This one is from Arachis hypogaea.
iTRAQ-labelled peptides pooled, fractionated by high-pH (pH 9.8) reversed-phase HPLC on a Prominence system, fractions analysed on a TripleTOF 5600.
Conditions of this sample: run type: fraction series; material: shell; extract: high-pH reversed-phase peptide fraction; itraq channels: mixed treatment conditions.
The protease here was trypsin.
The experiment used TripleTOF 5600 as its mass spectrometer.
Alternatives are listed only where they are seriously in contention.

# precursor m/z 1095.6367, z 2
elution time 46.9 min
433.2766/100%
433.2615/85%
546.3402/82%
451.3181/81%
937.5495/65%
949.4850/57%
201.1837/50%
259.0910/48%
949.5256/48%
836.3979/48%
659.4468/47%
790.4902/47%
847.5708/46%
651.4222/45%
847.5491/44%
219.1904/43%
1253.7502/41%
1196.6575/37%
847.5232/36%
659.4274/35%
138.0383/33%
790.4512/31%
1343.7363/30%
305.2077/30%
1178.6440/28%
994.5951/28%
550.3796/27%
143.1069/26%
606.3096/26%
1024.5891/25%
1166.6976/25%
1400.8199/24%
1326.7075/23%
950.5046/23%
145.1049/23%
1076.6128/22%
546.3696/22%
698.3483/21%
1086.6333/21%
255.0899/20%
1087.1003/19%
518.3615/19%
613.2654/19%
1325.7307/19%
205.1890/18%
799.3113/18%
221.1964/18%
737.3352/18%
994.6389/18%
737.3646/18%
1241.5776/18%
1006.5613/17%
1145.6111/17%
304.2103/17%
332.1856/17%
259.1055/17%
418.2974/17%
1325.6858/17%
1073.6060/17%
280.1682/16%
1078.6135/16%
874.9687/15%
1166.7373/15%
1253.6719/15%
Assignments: 451.3181 y1 +K(itraq8); 550.3796 y2 +V; 651.4222 y3 +T; 847.5491 y5 +PV; 994.6389 y6 +F; 1166.6976 y8 +AT; 1253.7502 y9 +S; 1400.8199 y10 +F; 433.2766 b1 +(itraq8)-Q; 659.4468 b3 +IL; 790.4902 b4 +M; 937.5495 b5 +F; 1024.5891 b6 +S; 1196.6575 b8 +AT; 1343.7363 b9 +F; 1006.5613 b6-H2O; 1178.6440 b8-H2O; 1325.7307 b9-H2O; 1326.7075 b9-NH3; 518.3615 a2; 1086.6333 precursor-H2O(2+)
Plausible peptides:
  (itraq8)-QILMFSATFPVTVK(itraq8) | 99%
Formula: C89[13C]14H168N22[15N]2O25S; Monoisotopic mass: 2189.2744 Da; Matched intensity: 39%; Backbone bonds with an ion: 10 of 13; Measured neutral mass: 2189.259 Da; Residues the ladder does not order: A7-T8, P10-V11